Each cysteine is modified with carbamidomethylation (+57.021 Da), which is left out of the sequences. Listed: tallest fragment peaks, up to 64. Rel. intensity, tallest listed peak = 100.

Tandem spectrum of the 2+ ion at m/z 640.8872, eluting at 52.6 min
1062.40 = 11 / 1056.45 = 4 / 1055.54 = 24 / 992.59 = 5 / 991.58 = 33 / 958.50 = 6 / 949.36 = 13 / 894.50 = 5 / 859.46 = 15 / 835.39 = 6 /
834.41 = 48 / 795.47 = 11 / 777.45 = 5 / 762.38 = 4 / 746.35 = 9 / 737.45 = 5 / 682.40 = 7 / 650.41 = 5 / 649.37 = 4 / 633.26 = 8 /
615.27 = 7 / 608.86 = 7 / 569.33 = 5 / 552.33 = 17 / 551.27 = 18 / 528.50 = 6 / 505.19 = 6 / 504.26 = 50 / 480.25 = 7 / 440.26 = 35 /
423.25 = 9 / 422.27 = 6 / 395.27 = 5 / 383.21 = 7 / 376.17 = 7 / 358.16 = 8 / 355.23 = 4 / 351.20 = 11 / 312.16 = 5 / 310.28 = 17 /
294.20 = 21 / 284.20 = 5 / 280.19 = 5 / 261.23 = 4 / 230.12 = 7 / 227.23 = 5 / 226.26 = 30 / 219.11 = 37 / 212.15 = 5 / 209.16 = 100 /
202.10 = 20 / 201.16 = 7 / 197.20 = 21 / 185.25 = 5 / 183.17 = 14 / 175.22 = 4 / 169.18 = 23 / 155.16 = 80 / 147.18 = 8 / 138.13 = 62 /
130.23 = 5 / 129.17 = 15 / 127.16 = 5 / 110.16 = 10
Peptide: [Delta:H(2)C(2)]-AKPVLLEPIM[Oxidation]K
ID confidence: 40%
Explained peaks: [(147.18, "y1"), (294.20, "y2"), (504.26, "y4"), (633.26, "y5"), (746.35, "y6"), (859.46, "y7"), (958.50, "y8"), (1055.54, "y9"), (528.50, "y9(2+)"), (226.26, "b2"), (422.27, "b4"), (777.45, "b7"), (129.17, "y1-18"), (615.27, "y5-18"), (209.16, "b2-17"), (505.19, "y4+i"), (1056.45, "y9+i")]

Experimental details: The sample originates from Salmonella phage SPN3US. The sample: material: cells; medium: M9CA medium with glucose. The proteins were cleaved with trypsin. The spectra were recorded on Orbitrap Fusion Lumos. Fragments were measured at unit resolution, so match them within 0.5 m/z.